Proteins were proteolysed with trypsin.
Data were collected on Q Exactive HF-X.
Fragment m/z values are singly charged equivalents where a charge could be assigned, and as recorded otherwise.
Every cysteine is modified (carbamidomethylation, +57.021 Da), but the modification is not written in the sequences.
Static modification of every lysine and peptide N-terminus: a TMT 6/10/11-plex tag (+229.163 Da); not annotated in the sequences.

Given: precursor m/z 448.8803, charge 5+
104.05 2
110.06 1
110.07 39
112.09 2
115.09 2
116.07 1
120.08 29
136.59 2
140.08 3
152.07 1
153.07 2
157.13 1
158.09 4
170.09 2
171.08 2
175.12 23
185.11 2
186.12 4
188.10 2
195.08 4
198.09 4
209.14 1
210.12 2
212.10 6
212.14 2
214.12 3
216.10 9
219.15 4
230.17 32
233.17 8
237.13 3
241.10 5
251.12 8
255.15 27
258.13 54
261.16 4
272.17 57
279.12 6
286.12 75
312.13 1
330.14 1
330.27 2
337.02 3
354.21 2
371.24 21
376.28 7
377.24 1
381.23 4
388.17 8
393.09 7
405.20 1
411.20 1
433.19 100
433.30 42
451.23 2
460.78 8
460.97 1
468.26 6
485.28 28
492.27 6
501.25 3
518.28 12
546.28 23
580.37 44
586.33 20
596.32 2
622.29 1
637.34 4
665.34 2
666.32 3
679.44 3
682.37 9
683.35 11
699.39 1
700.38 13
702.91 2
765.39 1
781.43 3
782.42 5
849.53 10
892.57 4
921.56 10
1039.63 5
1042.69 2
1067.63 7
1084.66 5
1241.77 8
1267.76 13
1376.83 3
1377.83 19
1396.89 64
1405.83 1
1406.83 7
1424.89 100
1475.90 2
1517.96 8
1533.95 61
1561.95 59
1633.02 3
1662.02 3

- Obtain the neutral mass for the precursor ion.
  The m/z less the proton mass (1.00728), all multiplied by 5, is 2239.365 Da.

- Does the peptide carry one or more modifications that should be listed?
  None.

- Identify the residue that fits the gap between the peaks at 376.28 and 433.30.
  Gap: 57.02 | Match: glycine (G) | Residue mass: 57.02

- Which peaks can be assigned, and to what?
  imm. H at 110.07; imm. F at 120.08; whole tag at 230.17; y1 at 376.28; b1 at 377.24; y2 at 433.30; b4++ at 460.78; b2 at 492.27; y3 at 580.37; y4 at 679.44; b3 at 849.53; a5 at 1039.63; b5 at 1067.63; a6 at 1396.89; b6 at 1424.89; a7 at 1533.95; b7 at 1561.95

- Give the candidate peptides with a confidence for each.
  FDKAFKHVFGK - secure